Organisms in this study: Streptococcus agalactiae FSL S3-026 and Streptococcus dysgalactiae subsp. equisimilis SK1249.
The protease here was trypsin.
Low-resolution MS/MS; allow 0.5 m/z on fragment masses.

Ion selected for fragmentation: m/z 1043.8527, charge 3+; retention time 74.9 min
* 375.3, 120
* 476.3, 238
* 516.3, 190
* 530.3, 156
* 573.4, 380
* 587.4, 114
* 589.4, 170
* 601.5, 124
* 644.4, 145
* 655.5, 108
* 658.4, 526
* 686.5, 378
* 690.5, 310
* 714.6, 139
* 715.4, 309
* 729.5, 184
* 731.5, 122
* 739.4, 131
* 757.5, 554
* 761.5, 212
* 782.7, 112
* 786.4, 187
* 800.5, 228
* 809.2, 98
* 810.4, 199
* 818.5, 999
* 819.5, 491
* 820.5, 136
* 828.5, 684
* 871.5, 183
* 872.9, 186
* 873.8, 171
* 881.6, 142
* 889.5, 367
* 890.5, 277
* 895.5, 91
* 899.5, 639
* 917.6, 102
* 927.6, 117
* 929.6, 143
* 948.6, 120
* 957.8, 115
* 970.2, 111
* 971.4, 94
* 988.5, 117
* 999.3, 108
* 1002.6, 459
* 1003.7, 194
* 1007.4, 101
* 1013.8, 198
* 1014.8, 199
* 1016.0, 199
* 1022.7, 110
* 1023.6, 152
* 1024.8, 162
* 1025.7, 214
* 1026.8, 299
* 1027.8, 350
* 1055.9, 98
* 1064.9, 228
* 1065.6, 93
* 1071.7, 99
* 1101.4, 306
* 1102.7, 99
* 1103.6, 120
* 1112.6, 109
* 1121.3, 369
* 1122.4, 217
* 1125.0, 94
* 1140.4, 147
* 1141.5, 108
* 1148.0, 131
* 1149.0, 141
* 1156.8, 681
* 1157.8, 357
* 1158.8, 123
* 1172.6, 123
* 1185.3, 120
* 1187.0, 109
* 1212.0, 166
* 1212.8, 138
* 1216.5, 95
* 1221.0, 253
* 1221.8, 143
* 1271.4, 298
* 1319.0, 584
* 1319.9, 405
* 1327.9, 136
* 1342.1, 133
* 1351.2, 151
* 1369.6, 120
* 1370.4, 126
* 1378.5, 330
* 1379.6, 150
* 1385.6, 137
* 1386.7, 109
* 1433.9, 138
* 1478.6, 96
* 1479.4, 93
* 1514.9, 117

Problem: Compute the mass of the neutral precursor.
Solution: Evaluating 3 × (m/z − 1.00728) gives 3128.536 Da.

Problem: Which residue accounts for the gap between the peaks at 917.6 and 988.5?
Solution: The gap is 70.9, which matches alanine (A), residue mass 71.0.

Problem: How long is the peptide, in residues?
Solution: Length: 32 residues.

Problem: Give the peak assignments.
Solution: y3 = 375.3, y4 = 476.3, y5 = 589.4, y6 = 690.5, y7 = 761.5, y8 = 818.5, y9 = 889.5, y10 = 1002.6, y17++ = 809.2, y18++ = 872.9, y22++ = 1071.7, b7 = 731.5, b9 = 917.6, b10 = 988.5, b14 = 1385.6, b22++ = 1064.9, b23++ = 1121.3, b24++ = 1156.8, b25++ = 1185.3, b27++ = 1271.4, b28++ = 1327.9, b29++ = 1378.5, y9-H2O = 871.5, b9-H2O = 899.5, b11 or y11 = 1101.4, y8 iso1 = 819.5, y10 iso1 = 1003.7, b14 iso1 = 1386.7

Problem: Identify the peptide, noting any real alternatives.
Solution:
#1 DISNPGFDAALNAVQSGQADGVIAGATITEAR (very strong)

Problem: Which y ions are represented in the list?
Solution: y3, y4, y5, y6, y7, y8, y9, y10, y17, y18 and y22.

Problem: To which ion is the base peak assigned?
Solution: At m/z 818.5 the ion is y8, which denotes the last 8 residues (GATITEAR), charge 1+.

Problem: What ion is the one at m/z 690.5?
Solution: The identity of the m/z 690.5 peak is y6: the last 6 residues (TITEAR), charge 1+.